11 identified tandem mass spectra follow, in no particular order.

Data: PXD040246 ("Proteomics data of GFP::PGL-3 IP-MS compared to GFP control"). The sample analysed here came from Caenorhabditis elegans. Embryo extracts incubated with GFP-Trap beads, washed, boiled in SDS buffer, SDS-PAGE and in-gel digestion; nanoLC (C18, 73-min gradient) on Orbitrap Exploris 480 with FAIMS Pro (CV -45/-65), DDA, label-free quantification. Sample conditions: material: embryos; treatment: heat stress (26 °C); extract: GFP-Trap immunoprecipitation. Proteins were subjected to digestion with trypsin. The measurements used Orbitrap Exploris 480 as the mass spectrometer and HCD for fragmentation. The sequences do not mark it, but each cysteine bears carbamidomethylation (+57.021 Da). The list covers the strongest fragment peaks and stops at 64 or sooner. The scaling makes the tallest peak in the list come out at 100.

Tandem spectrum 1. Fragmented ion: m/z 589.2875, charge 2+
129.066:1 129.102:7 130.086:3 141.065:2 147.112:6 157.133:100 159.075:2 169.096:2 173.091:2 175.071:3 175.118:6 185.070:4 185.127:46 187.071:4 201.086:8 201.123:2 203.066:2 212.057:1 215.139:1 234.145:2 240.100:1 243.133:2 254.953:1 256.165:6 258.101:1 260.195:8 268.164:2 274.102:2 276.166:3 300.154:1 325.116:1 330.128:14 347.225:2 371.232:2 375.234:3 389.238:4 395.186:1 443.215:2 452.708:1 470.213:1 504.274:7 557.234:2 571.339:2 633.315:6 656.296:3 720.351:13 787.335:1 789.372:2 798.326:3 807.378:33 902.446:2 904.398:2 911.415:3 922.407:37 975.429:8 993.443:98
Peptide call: AIADSSEEVTR (99%)
Modifications: none
Residues the ladder does not order: A1-I2
Peak identities: 175.118 y1, 276.166 y2, 375.234 y3, 504.274 y4, 633.315 y5, 720.351 y6, 807.378 y7, 922.407 y8, 993.443 y9, 185.127 b2, 256.165 b3, 789.372 y7-H2O, 395.186 y7-H2O++, 904.398 y8-H2O, 452.708 y8-H2O++, 975.429 y9-H2O, 157.133 a2, 159.075 internal AD-CO, 175.071 internal SS, 187.071 internal AD, 201.123 internal VT, 203.066 internal DS, 274.102 internal ADS, 300.154 internal IAD

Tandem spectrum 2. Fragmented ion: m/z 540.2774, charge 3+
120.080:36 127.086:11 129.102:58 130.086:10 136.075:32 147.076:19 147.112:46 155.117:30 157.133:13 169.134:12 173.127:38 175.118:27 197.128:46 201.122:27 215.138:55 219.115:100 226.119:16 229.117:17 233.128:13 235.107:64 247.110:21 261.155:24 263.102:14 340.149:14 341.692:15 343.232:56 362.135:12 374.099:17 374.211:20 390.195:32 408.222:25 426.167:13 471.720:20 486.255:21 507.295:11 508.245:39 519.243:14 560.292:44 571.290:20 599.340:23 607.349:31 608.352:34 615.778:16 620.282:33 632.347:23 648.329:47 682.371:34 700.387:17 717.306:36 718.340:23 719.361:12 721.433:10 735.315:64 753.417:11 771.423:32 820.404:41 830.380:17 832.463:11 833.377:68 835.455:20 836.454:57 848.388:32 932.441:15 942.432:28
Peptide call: KEDLLTALDTEGGEK (99%)
Modifications: none
Residues the ladder does not order: K1-L4, G12-E14
Peak identities: 147.112 y1, 390.195 y4, 519.243 y5, 620.282 y6, 735.315 y7, 848.388 y8, 486.255 b4, 599.340 b5, 700.387 b6, 771.423 b7, 129.102 y1-H2O, 130.086 y1-NH3, 717.306 y7-H2O, 830.380 y8-H2O, 682.371 b6-H2O, 341.692 b6-H2O++, 753.417 b7-H2O

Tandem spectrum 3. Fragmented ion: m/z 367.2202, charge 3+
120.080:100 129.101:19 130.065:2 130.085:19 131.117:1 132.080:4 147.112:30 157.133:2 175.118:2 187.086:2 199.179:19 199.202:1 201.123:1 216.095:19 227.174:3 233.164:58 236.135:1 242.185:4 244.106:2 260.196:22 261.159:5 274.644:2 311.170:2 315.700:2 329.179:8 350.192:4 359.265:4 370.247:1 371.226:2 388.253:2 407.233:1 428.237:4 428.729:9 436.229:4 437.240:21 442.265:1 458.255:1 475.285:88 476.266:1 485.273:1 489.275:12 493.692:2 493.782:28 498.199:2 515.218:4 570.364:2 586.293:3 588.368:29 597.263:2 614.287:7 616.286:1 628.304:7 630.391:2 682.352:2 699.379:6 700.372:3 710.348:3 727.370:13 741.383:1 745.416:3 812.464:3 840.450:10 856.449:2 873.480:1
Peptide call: LLQDRDVLK (99%)
Modifications: none
Residues the ladder does not order: R5-D6
Peak identities: 147.112 y1, 260.196 y2, 359.265 y3, 630.391 y5, 315.700 y5++, 745.416 y6, 873.480 y7, 437.240 y7++, 493.782 y8++, 227.174 b2, 741.383 b6, 840.450 b7, 129.101 y1-H2O, 130.085 y1-NH3, 242.185 y2-H2O, 856.449 y7-NH3, 428.237 y7-H2O++, 428.729 y7-NH3++, 485.273 y8-NH3++, 199.179 a2, 515.218 internal QDRD

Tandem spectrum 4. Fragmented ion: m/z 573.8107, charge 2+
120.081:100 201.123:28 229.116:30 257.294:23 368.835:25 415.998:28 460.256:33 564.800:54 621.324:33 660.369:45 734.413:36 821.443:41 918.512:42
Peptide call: IDPSLADLFR (90%)
Modifications: none
Residues the ladder does not order: I1-D2, A6-R10
Peak identities: 621.324 y5, 734.413 y6, 821.443 y7, 229.116 b2, 201.123 a2, 564.800 parent-H2O++, 120.081 imm(F)

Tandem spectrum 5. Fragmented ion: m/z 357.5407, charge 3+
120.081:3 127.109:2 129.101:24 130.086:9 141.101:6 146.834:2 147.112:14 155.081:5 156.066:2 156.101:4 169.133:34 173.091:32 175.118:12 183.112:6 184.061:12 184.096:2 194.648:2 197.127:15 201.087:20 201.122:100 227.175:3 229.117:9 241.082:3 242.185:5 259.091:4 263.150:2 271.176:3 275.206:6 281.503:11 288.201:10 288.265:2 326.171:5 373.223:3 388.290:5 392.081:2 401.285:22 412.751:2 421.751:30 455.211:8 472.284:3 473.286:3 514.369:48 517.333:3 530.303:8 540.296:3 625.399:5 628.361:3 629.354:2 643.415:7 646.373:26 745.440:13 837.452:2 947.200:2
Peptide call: DLPVEELKK (99%)
Modifications: none
Residues the ladder does not order: D1-L2
Peak identities: 147.112 y1, 275.206 y2, 388.290 y3, 194.648 y3++, 517.333 y4, 646.373 y5, 745.440 y6, 373.223 y6++, 421.751 y7++, 281.503 y7+++, 229.117 b2, 326.171 b3, 129.101 y1-H2O, 130.086 y1-NH3, 628.361 y5-H2O, 629.354 y5-NH3, 201.122 a2, 169.133 internal PV-CO, 197.127 internal PV, 241.082 internal EE-H2O, 242.185 internal LK, 259.091 internal EE, 455.211 internal PVEE

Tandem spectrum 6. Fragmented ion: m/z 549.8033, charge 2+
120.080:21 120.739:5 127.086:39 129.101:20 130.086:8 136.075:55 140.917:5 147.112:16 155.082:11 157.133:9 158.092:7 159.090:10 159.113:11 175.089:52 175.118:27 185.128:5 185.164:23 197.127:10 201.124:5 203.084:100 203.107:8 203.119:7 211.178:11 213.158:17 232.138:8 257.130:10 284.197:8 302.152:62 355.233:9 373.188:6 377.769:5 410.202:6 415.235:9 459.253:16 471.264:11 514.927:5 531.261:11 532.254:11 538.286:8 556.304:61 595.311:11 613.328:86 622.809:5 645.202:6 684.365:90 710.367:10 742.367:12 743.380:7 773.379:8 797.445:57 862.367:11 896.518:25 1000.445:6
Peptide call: AMVLAGPPGTGK (99%)
Modifications: none
Residues the ladder does not order: A1-M2, P8-G11
Peak identities: 147.112 y1, 459.253 y5, 556.304 y6, 613.328 y7, 684.365 y8, 797.445 y9, 896.518 y10, 203.084 b2, 302.152 b3, 415.235 b4, 129.101 y1-H2O, 130.086 y1-NH3, 595.311 y7-H2O, 175.089 a2, 127.086 internal GP-CO, 155.082 internal GP, 157.133 internal LA-CO, 185.128 internal LA, 185.164 internal VL-CO, 213.158 internal VL, 284.197 internal VLA, 410.202 internal PPGTG

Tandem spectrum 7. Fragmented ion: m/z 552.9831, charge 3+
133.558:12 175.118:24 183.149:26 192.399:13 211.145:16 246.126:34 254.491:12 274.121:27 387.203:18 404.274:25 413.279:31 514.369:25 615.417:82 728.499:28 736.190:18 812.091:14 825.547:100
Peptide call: CLLSTQEPLTLLLR (99%)
Modifications: only the fixed ones
Residues the ladder does not order: C1-L2, S4-E7
Peak identities: 175.118 y1, 514.369 y4, 615.417 y5, 728.499 y6, 825.547 y7, 413.279 y7++, 274.121 b2, 387.203 b3, 404.274 y7-H2O++, 246.126 a2, 183.149 internal PL-CO, 211.145 internal PL

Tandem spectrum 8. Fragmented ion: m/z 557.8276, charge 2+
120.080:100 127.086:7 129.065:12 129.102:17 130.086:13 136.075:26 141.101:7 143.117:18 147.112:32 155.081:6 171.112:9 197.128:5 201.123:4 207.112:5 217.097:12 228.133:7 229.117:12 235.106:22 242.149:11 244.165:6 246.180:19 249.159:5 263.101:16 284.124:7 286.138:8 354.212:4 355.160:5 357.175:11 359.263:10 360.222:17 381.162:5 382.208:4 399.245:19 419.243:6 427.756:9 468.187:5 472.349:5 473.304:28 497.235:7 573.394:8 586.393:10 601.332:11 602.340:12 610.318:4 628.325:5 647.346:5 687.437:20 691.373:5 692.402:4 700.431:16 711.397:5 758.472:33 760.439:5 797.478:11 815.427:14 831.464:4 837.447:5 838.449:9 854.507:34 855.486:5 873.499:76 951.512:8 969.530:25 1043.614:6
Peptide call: AGLDANTLLVK (99%)
Modifications: none
Residues the ladder does not order: none
Peak identities: 147.112 y1, 246.180 y2, 359.263 y3, 472.349 y4, 573.394 y5, 687.437 y6, 758.472 y7, 873.499 y8, 1043.614 y10, 129.065 b2, 242.149 b3, 357.175 b4, 129.102 y1-H2O, 130.086 y1-NH3, 855.486 y8-H2O, 951.512 b10-NH3, 286.138 internal GLD

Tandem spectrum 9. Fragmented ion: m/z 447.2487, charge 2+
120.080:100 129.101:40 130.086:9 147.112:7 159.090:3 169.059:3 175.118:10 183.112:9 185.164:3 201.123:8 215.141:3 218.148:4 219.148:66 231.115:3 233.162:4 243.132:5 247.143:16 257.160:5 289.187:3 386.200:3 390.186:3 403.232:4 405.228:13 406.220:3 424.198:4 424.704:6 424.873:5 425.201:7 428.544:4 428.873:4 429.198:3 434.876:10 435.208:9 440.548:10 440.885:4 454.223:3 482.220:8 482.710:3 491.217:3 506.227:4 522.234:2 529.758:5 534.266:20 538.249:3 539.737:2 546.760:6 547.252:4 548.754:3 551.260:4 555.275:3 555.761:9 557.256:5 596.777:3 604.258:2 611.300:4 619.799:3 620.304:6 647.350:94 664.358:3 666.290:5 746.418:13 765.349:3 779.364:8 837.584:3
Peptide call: FVLEMVR (99%)
Modifications: none
Residues the ladder does not order: none
Peak identities: 175.118 y1, 405.228 y3, 534.266 y4, 647.350 y5, 746.418 y6, 247.143 b2, 620.304 b5, 257.160 y2-NH3, 219.148 a2, 231.115 internal MV, 243.132 internal LE, 120.080 imm(F)

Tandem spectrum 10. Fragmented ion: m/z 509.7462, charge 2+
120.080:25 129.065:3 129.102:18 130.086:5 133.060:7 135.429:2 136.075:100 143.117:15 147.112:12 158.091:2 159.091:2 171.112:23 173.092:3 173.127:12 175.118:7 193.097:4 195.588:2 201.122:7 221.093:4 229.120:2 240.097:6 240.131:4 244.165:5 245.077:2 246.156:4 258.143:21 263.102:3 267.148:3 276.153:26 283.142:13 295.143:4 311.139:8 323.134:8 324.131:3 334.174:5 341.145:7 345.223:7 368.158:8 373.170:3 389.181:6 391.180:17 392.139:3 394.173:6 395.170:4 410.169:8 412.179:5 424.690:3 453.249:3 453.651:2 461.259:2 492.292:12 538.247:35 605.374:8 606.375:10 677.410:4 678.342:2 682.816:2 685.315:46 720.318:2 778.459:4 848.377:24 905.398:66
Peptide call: LGYFFDEK (99%)
Modifications: none
Residues the ladder does not order: none
Peak identities: 147.112 y1, 276.153 y2, 391.180 y3, 538.247 y4, 685.315 y5, 848.377 y6, 424.690 y6++, 905.398 y7, 171.112 b2, 334.174 b3, 129.102 y1-H2O, 130.086 y1-NH3, 258.143 y2-H2O, 373.170 y3-H2O, 143.117 a2, 193.097 internal GY-CO, 221.093 internal GY, 245.077 internal DE, 263.102 internal FD, 267.148 internal FF-CO, 283.142 internal YF-CO, 295.143 internal FF, 311.139 internal YF, 368.158 internal GYF, 410.169 internal FFD, 120.080 imm(F), 136.075 imm(Y)

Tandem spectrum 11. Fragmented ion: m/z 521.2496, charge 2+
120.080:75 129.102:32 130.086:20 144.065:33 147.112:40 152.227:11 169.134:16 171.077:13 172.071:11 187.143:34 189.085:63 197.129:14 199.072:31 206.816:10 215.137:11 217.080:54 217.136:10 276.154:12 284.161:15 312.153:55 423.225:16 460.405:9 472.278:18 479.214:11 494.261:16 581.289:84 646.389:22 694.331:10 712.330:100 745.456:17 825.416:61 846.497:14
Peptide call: DTLMSAFEK (99%)
Modifications: none
Residues the ladder does not order: D1-T2
Peak identities: 147.112 y1, 276.154 y2, 423.225 y3, 494.261 y4, 581.289 y5, 712.330 y6, 825.416 y7, 217.080 b2, 129.102 y1-H2O, 130.086 y1-NH3, 199.072 b2-H2O, 312.153 b3-H2O, 189.085 a2, 187.143 internal TL-CO, 197.129 internal TL-H2O, 215.137 internal TL, 120.080 imm(F)